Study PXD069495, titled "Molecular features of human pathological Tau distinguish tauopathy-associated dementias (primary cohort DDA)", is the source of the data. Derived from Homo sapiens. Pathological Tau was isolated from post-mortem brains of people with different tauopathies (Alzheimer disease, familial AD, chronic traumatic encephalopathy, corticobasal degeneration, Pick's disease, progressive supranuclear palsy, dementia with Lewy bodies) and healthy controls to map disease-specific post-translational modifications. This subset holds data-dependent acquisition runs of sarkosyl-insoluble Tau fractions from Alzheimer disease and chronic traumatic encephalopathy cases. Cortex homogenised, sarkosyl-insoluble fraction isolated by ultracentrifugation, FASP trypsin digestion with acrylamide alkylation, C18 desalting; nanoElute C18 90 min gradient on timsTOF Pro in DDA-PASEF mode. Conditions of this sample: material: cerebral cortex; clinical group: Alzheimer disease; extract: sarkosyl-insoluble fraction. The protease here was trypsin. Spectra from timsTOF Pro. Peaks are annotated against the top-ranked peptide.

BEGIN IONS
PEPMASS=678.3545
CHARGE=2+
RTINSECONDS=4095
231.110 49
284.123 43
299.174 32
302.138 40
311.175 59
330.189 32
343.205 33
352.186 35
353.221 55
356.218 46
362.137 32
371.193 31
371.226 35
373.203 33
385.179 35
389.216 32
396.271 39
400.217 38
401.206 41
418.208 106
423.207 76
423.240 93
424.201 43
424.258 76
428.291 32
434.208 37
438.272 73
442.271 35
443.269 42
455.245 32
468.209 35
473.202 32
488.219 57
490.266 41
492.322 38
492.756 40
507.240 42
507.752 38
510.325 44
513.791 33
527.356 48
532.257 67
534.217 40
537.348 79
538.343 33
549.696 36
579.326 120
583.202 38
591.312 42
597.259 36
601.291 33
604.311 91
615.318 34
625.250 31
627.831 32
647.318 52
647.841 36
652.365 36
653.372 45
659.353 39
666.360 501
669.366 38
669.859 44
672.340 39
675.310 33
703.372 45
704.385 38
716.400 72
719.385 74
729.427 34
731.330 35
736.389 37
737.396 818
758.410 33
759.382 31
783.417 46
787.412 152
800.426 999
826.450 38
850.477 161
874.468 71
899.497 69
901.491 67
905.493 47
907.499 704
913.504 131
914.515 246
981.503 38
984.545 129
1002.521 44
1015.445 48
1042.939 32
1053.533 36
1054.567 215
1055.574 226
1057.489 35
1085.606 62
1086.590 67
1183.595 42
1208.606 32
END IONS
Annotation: 284.123 [b3-H2O], 302.138 [b3], 389.216 [internal FGLA], 423.240 [y3], 488.219 [b5-H2O], 579.326 [y5], 601.291 [b6-H2O], 666.360 [y6], 672.340 [b7-H2O], 719.385 [y7-H2O], 737.396 [y7], 759.382 [b8-H2O], 850.477 [y8], 907.499 [y9], 1054.567 [y10], 1055.574 [y10 iso1], 1183.595 [y11]
Best hit: ATEFGLASGVFTR (very high)
Calculated monoisotopic mass: 1354.6881 Da | Mass error: +4.7 ppm | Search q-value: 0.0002 | Protein: Cytosolic 10-formyltetrahydrofolate dehydrogenase (ALDH1L1, O75891) | Species: Homo sapiens | Precursor neutral mass: 1354.694 Da | Order not shown by the fragments: A1-T2, G9-V10, F11-R13